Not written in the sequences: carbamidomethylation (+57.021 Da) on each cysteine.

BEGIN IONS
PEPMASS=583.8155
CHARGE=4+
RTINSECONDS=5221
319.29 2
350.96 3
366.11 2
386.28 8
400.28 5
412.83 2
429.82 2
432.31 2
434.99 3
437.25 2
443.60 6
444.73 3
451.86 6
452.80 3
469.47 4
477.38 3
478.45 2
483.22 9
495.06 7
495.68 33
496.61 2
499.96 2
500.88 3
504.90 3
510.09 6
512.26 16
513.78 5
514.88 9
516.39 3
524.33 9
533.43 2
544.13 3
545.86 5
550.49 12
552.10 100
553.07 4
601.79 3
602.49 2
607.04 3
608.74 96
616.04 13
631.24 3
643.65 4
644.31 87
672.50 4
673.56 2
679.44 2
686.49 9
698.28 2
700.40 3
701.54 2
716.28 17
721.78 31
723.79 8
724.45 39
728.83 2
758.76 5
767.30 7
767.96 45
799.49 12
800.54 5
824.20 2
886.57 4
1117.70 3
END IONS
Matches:
- AVARGCALSCAILSPVFRVRE 99%
Precursor error: +1.1 ppm; Matched intensity: 67%; Protein: Heat shock protein homolog pss1 (pss1, O59838); Location: 373-393; Observed mass: 2331.233 Da
Matched peaks:
y9++ 552.10
y10++ 608.74
y11++ or b18+++ 644.31
y8++ 495.68
y19+++ 721.78
b14++ 716.28
y13+++ 512.26
b12++ 616.04
b8+ 799.49
b11-H2O++ 550.49
y12+++ 483.22
b7+ 686.49
b10-H2O++ 514.88
y12++ 723.79
b8+ 13C 800.54
b9+ 886.57
b13++ 672.50
b11+ 1117.70
y14++ 824.20
b5-H2O+ 437.25

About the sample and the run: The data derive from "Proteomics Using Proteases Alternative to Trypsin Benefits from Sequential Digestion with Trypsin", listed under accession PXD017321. The analysed material came from Schizosaccharomyces pombe OY26. Sample details: strain: oy26; material: whole cell lysate; extract: in-gel digest with GluC. Proteins were cut into peptides with Glu-C. Instrument: LTQ Orbitrap Elite; fragmentation: CID. The fragment scans are low resolution (about ±0.5 m/z).